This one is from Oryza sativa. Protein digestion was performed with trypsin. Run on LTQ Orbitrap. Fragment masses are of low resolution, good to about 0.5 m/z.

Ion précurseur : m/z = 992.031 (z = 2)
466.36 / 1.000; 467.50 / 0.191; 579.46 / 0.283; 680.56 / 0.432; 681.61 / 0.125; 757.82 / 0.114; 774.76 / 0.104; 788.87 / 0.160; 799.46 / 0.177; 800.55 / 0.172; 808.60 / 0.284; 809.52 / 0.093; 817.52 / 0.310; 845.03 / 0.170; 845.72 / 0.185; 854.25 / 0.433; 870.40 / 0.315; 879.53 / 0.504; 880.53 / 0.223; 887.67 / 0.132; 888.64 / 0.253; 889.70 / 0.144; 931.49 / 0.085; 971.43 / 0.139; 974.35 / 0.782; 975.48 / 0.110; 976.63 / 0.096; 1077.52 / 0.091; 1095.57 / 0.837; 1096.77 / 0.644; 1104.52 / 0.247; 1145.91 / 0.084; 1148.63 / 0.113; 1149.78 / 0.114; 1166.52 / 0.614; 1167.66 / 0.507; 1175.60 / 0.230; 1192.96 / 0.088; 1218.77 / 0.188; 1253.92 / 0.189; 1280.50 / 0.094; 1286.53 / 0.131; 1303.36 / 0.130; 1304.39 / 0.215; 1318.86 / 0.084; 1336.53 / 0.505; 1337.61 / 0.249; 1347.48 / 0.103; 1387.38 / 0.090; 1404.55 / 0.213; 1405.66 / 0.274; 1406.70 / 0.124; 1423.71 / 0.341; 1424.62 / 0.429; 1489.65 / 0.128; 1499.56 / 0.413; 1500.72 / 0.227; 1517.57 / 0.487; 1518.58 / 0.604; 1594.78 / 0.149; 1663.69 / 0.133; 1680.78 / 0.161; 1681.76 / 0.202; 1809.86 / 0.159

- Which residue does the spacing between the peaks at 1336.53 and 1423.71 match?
  It works out to 87.18, which fits serine (S) (residue mass 87.03).

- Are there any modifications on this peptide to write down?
  Negative.

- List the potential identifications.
  #1 LYIGLSGLATDAQTLYQR, confident, 99%

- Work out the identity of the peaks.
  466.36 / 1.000 y3; 467.50 / 0.191 y3 iso1; 579.46 / 0.283 y4; 680.56 / 0.432 y5; 681.61 / 0.125 y5 iso1; 757.82 / 0.114 unassigned; 774.76 / 0.104 unassigned; 788.87 / 0.160 unassigned; 799.46 / 0.177 b8-H2O; 800.55 / 0.172 unassigned; 808.60 / 0.284 y6; 809.52 / 0.093 y6 iso1; 817.52 / 0.310 b8; 845.03 / 0.170 unassigned; 845.72 / 0.185 unassigned; 854.25 / 0.433 y16^2+; 870.40 / 0.315 unassigned; 879.53 / 0.504 y7; 880.53 / 0.223 y7 iso1; 887.67 / 0.132 unassigned; 888.64 / 0.253 b9; 889.70 / 0.144 b9 iso1; 931.49 / 0.085 unassigned; 971.43 / 0.139 unassigned; 974.35 / 0.782 unassigned; 975.48 / 0.110 unassigned; 976.63 / 0.096 unassigned; 1077.52 / 0.091 y9-H2O; 1095.57 / 0.837 y9; 1096.77 / 0.644 y9 iso1; 1104.52 / 0.247 b11; 1145.91 / 0.084 unassigned; 1148.63 / 0.113 y10-H2O; 1149.78 / 0.114 unassigned; 1166.52 / 0.614 y10; 1167.66 / 0.507 y10 iso1; 1175.60 / 0.230 b12; 1192.96 / 0.088 unassigned; 1218.77 / 0.188 unassigned; 1253.92 / 0.189 unassigned; 1280.50 / 0.094 unassigned; 1286.53 / 0.131 unassigned; 1303.36 / 0.130 unassigned; 1304.39 / 0.215 unassigned; 1318.86 / 0.084 unassigned; 1336.53 / 0.505 y12; 1337.61 / 0.249 y12 iso1; 1347.48 / 0.103 unassigned; 1387.38 / 0.090 unassigned; 1404.55 / 0.213 unassigned; 1405.66 / 0.274 y13-H2O; 1406.70 / 0.124 y13-H2O iso1; 1423.71 / 0.341 y13; 1424.62 / 0.429 unassigned; 1489.65 / 0.128 unassigned; 1499.56 / 0.413 unassigned; 1500.72 / 0.227 unassigned; 1517.57 / 0.487 unassigned; 1518.58 / 0.604 unassigned; 1594.78 / 0.149 unassigned; 1663.69 / 0.133 unassigned; 1680.78 / 0.161 b16; 1681.76 / 0.202 b16 iso1; 1809.86 / 0.159 unassigned